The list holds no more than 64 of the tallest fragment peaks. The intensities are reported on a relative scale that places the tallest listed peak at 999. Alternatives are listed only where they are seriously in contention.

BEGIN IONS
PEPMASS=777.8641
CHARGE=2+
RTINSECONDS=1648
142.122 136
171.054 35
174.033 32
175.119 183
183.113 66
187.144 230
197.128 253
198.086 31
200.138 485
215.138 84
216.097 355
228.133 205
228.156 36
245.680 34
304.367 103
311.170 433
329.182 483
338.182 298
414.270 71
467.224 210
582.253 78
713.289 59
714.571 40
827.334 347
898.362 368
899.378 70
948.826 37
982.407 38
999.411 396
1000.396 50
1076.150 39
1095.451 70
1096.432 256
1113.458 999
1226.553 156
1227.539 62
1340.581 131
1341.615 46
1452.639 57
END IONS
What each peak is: 175.119 y1, 187.144 a2, 197.128 b2-H2O, 198.086 internal TN-H2O, 200.138 internal NI-CO, 215.138 b2, 216.097 internal TN, 228.133 internal NI, 311.170 b3-H2O, 329.182 b3, 338.182 y2, 467.224 y3, 582.253 y4, 713.289 y5, 827.334 y6, 898.362 y7, 999.411 y8, 1095.451 y9-H2O, 1096.432 y9-NH3, 1113.458 y9, 1226.553 y10, 1340.581 y11
Proposed peptide: ITNINTANMDEYR, 99%
PTMs: none | Chemical formula: C64H103N19O24S | Precursor mass error: -0.5 ppm | Bond coverage: 11 of 12 | Neutral mass: 1553.714 Da | Order taken from the database: I1-T2

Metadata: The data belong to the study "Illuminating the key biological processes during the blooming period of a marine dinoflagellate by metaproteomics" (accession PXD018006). Sample species: Prorocentrum donghaiense. The sample: material: cells (field phytoplankton); setting: coastal sea, dinoflagellate bloom area; extract: tryptic peptides, high-pH reversed-phase fraction. Proteins were proteolysed with trypsin. Run on Q Exactive HF, fragmented with HCD.